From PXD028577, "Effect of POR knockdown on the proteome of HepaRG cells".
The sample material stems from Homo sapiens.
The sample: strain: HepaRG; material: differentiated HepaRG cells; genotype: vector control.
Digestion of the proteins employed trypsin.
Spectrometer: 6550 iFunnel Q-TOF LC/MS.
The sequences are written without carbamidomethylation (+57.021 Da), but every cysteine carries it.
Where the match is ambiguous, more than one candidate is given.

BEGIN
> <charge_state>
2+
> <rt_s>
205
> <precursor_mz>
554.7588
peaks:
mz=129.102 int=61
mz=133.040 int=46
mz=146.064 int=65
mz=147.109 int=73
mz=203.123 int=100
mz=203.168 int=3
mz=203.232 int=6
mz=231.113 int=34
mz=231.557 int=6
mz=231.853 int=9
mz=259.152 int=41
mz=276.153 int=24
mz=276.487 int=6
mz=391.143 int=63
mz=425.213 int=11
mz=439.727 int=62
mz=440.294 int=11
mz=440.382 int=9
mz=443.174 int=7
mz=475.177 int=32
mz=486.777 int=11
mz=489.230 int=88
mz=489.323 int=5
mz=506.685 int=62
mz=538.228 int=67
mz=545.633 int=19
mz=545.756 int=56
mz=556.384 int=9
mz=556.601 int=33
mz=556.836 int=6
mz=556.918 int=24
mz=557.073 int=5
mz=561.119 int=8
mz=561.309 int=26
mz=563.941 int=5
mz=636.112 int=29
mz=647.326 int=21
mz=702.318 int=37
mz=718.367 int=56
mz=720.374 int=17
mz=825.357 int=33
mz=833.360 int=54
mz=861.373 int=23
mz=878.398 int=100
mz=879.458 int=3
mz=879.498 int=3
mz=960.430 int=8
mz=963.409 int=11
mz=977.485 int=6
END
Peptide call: MVCANKEEK
Confidence: near certain, 99%
Modified residues: only the fixed ones | Intensity explained: 54% | Backbone bonds with an ion: 6 of 8 | Source protein: Glutathione reductase, mitochondrial (GSR, P00390) | Protein positions: 465-473 | Taxon: Homo sapiens | Observed mass: 1107.503 Da | Residues whose order the peaks leave open: N5-E7
Identified fragments: 147.109 (y1) | 276.153 (y2) | 647.326 (y5) | 718.367 (y6) | 878.398 (y7) | 489.230 (y8(2+)) | 231.113 (b2) | 391.143 (b3) | 833.360 (b7) | 129.102 (y1-H2O) | 861.373 (y7-NH3) | 960.430 (y8-NH3) | 203.123 (a2) | 545.756 (prec-H2O(2+)) | 133.040 (immonium C(cam))